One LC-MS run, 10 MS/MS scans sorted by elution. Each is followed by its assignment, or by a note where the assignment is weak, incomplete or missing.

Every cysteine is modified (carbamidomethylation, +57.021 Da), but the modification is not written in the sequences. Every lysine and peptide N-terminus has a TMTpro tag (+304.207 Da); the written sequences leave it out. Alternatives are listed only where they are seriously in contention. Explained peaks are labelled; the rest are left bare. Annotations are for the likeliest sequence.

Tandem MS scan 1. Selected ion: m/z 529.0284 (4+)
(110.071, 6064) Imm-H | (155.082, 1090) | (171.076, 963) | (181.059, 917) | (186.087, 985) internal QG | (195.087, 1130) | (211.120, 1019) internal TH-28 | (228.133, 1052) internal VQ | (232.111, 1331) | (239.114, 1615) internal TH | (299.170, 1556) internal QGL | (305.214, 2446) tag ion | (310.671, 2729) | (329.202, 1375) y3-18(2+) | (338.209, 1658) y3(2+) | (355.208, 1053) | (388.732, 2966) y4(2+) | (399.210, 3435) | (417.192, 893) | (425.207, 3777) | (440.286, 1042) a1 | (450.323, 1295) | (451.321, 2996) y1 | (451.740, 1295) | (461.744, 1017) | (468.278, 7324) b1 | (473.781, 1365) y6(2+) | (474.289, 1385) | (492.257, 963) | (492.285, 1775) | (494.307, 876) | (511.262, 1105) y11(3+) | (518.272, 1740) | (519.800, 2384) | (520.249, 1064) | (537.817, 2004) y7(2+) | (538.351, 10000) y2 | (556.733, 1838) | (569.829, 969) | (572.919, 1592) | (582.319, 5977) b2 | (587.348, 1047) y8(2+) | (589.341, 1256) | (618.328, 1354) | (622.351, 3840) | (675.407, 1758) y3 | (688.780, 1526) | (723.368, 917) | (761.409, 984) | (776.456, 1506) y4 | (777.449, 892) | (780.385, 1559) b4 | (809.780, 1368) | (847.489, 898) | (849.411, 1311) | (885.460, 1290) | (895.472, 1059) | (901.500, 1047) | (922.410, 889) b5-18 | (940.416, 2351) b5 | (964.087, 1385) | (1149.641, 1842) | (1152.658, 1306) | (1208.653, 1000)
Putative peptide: YNT[Dehydrated]DCVQGLTHSK (55%) or YNTD[Dehydrated]CVQGLTHSK (35%)
Localization is not certain.

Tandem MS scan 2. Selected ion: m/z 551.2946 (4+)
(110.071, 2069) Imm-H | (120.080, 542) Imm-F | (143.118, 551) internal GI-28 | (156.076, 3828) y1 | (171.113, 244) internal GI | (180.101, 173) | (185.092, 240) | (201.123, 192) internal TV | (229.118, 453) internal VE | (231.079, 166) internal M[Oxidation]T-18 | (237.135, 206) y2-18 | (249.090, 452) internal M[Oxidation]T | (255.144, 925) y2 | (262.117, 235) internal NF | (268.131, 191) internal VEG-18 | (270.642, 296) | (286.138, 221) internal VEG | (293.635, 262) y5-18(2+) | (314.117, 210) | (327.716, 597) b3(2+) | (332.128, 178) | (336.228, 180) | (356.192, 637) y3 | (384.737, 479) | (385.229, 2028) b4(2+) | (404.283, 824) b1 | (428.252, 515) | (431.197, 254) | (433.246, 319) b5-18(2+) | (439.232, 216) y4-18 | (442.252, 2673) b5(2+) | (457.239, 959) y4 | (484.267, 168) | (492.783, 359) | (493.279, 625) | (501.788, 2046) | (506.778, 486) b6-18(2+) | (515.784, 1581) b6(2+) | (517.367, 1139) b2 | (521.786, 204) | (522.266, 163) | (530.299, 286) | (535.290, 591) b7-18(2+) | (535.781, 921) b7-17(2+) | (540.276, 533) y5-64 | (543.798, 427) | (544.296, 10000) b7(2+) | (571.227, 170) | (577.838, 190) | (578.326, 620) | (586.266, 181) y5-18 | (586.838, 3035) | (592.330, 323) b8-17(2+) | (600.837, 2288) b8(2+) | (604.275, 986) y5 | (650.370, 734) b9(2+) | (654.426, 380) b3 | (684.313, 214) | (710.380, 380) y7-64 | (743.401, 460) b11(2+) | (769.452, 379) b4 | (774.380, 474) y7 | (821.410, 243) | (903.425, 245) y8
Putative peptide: VIHDNFGIVEGLM[Oxidation]TTVH (99%)
Calculated monoisotopic mass: 2201.1475 Da; Precursor mass error: +0.8 ppm; Specificity: one end was not made by the enzyme

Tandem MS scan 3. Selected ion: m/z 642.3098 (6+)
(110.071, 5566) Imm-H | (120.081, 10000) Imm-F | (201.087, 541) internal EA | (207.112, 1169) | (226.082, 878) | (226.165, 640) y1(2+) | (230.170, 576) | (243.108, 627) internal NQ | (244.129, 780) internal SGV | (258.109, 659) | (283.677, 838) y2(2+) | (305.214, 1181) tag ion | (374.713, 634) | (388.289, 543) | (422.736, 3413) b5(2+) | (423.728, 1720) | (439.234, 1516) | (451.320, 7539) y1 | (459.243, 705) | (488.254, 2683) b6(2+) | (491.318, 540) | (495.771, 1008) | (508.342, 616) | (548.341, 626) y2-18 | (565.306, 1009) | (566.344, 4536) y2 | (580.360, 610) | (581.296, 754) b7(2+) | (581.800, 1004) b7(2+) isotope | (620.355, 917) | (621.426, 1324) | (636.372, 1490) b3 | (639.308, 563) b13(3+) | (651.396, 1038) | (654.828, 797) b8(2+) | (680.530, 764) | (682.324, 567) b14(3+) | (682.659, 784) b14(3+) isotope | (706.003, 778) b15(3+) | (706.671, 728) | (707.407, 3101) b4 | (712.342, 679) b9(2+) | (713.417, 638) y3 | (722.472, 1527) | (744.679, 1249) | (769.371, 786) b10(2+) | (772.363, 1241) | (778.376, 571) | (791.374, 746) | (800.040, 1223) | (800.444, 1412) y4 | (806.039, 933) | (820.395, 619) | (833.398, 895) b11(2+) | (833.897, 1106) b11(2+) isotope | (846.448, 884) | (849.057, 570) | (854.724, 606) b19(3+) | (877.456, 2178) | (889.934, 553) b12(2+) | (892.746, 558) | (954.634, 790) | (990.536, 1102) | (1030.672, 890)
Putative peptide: MTVAHMWFDNQIHEADTTEN[Deamidated]QSGVSFDK selected as M+1 (45%) or MTVAHMWFDNQIHEADTTENQSGVSFDK selected as M+2 (35%) or MTVAHMWFDNQIHEADTTENQ[Deamidated]SGVSFDK selected as M+1 (10%)
Deamidation and a 13C precursor both add about 1 Da.

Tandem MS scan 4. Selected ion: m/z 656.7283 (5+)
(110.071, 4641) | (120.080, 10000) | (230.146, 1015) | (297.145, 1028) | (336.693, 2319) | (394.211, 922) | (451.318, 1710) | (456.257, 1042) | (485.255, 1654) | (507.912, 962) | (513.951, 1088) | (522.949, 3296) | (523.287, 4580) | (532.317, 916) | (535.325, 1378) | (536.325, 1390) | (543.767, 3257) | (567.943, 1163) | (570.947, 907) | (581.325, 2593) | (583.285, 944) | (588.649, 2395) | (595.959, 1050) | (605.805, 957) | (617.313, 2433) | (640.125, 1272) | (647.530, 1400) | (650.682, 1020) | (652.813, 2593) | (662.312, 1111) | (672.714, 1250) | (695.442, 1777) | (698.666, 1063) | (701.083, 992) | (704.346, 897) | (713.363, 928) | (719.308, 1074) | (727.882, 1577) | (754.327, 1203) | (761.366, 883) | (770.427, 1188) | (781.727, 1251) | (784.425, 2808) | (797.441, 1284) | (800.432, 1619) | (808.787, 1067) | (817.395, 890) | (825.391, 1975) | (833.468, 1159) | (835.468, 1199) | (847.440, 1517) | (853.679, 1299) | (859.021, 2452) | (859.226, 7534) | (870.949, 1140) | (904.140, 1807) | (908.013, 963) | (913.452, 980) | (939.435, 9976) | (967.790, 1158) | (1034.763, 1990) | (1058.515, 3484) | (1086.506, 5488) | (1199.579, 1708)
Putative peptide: unknown

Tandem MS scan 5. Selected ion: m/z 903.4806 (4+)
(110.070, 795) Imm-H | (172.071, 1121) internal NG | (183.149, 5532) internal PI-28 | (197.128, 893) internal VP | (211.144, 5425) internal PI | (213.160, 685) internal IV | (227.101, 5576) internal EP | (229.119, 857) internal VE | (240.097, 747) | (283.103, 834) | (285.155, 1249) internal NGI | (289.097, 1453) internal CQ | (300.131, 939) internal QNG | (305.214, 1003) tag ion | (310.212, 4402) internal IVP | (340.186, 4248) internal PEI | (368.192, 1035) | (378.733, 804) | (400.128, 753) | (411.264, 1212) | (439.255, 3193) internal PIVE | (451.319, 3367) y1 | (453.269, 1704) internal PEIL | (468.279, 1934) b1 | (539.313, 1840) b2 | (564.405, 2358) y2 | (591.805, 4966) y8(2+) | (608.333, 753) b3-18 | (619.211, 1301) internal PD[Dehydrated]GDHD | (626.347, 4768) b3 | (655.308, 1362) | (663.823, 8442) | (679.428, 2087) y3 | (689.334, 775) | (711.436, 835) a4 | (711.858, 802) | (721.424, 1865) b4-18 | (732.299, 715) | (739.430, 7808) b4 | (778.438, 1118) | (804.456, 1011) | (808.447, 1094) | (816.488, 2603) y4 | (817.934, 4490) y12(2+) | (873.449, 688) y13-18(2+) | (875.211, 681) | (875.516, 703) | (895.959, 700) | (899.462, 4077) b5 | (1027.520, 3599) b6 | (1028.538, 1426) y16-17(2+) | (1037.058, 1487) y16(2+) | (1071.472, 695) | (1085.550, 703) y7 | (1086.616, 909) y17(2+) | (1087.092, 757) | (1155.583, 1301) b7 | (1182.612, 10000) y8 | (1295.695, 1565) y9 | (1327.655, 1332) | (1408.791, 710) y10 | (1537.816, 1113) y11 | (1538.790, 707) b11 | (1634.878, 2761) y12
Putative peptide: YASICQQNGIVPIVEPEILPD[Dehydrated]GDHDLK (45%) or YASICQQNGIVPIVEPEILPDGD[Dehydrated]HDLK (40%)
Localization is not certain.

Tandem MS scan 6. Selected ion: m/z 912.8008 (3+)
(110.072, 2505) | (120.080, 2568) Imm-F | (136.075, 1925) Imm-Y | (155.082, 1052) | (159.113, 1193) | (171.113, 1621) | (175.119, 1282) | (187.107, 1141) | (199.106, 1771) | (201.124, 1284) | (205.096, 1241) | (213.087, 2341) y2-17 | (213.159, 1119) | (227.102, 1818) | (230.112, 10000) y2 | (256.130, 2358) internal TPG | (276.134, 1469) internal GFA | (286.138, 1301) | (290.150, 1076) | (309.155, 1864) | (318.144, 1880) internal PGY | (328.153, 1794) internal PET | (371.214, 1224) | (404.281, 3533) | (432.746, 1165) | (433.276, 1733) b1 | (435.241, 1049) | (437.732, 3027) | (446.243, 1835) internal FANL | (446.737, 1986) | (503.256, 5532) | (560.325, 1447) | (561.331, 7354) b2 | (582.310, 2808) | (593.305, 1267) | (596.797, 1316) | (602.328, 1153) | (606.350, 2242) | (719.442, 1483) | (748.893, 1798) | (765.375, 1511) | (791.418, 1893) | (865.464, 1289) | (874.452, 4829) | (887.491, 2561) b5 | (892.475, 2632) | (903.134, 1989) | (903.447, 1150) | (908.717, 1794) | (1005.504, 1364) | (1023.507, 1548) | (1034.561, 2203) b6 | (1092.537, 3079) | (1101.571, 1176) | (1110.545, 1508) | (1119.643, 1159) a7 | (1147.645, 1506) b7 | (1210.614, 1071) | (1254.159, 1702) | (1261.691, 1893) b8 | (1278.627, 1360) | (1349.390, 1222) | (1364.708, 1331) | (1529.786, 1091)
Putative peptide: QQPTQFINPETPGYVGFANLPN (90%)
Calculated monoisotopic mass: 2735.3880 Da; Precursor mass error: -2.7 ppm; Specificity: one end was not made by the enzyme

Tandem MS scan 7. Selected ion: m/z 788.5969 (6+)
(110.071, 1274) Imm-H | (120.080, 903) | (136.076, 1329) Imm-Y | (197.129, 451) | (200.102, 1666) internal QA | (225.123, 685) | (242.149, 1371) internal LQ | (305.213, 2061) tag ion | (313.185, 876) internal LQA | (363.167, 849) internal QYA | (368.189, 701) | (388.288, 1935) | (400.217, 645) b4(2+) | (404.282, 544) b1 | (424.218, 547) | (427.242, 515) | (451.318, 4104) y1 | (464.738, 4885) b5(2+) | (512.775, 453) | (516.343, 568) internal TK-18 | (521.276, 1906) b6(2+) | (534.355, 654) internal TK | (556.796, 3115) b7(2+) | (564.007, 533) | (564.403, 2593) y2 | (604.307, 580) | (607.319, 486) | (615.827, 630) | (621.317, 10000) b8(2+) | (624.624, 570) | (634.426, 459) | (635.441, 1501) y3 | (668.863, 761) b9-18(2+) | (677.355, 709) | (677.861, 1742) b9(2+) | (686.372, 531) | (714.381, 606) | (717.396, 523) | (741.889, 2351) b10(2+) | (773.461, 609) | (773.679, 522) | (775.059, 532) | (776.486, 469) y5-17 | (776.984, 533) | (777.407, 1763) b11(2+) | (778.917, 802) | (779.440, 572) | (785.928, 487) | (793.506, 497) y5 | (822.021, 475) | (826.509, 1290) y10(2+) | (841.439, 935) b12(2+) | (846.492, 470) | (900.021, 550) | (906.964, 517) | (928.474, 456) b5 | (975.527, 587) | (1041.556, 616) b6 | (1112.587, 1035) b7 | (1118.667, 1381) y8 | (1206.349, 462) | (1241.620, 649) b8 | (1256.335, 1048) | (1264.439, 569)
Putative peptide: VHEEEIAELQAQIQYAQISVEM[Oxidation]DVTKPDLSAALK selected as M+1 (90%)
Calculated monoisotopic mass: 4724.5404 Da

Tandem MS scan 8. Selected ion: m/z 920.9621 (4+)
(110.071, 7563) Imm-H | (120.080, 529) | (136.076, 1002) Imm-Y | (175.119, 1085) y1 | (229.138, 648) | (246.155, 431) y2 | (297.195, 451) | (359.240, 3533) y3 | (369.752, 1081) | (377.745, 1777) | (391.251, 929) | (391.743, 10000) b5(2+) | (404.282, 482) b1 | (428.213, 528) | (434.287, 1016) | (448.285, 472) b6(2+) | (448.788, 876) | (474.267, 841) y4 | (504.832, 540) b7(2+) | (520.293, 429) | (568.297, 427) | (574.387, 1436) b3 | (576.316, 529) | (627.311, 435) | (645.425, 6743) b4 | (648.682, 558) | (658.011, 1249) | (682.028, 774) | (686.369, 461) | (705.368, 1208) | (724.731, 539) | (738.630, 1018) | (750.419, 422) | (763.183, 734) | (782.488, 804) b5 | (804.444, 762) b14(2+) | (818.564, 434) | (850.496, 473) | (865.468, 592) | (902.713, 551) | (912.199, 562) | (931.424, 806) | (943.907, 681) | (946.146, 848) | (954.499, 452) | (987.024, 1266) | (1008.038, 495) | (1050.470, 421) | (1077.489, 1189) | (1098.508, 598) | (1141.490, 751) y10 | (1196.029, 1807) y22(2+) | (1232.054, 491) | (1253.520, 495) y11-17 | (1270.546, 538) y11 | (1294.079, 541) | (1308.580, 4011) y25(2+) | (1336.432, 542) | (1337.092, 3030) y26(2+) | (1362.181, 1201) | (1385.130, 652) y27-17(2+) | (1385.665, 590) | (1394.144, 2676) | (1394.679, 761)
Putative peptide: VLGAHILGPGAGEMVNEAALALEYGASCEDIAR plus a sodium ion in place of a proton (+21.982 Da), site not determined (40%)

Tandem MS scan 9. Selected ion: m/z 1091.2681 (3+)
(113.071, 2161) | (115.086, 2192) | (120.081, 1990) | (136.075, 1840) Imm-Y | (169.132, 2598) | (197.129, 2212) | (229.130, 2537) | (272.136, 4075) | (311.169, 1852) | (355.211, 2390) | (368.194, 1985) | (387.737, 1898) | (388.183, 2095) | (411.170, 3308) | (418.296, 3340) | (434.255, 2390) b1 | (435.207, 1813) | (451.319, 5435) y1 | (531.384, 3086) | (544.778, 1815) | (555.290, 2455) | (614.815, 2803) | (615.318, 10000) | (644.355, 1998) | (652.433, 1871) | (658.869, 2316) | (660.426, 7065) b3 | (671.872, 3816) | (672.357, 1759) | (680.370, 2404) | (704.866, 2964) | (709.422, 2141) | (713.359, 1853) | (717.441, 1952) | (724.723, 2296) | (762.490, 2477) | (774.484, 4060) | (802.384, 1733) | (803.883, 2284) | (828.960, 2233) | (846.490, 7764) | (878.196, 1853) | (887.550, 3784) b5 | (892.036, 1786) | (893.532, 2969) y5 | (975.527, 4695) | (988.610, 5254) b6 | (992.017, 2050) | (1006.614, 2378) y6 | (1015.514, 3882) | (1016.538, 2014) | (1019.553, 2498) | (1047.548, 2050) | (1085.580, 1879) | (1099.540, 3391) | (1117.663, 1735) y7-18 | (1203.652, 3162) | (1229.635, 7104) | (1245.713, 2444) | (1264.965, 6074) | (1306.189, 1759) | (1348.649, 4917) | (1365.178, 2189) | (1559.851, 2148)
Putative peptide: ELLNLTQQDYVN[Deamidated]RIEELNQSLK selected as M+2 (65%) or ELLNLTQQ[Deamidated]DYVNRIEELNQSLK selected as M+2 (5%)

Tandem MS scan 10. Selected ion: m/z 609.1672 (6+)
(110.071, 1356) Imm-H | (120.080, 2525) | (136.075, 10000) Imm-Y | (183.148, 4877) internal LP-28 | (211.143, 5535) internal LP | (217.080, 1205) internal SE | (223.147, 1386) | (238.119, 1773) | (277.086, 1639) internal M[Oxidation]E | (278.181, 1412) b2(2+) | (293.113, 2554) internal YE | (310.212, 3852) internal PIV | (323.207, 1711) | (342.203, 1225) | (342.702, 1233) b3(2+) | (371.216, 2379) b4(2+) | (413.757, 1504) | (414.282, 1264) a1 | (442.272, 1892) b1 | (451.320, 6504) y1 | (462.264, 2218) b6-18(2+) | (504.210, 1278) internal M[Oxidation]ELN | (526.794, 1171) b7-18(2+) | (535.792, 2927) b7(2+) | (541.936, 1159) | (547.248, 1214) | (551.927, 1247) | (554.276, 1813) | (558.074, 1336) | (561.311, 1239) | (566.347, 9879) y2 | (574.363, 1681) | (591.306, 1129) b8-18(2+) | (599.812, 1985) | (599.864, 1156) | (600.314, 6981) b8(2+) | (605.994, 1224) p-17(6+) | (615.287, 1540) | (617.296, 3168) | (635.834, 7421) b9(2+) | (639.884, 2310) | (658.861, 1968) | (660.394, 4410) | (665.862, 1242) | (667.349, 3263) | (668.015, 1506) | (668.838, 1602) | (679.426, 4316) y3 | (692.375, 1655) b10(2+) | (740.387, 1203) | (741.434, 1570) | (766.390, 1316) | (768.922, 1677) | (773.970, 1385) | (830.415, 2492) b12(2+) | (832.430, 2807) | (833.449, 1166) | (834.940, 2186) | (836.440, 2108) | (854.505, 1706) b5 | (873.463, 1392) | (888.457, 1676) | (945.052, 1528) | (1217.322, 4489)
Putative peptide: HLEGLSEEAIM[Oxidation]ELNLPTGIPIVYELDK selected as M+2 (90%) or HLEGLSEEAIM[Oxidation]ELN[Deamidated]LPTGIPIVYELDK selected as M+1 (5%)
Deamidation and a 13C precursor both add about 1 Da.
Calculated monoisotopic mass: 3646.9665 Da

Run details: The sample derives from Homo sapiens. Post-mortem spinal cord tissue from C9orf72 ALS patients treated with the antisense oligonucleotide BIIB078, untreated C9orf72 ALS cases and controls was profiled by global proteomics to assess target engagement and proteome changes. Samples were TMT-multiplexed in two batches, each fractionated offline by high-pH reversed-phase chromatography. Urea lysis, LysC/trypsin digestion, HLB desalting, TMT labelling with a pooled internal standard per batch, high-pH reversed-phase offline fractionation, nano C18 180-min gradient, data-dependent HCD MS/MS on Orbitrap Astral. The sample: run type: fraction series; material: spinal cord tissue; extract: high-pH reversed-phase peptide fraction; fraction: 86. Protein digestion was performed with trypsin. How were the spectra acquired? On Orbitrap Astral, using HCD.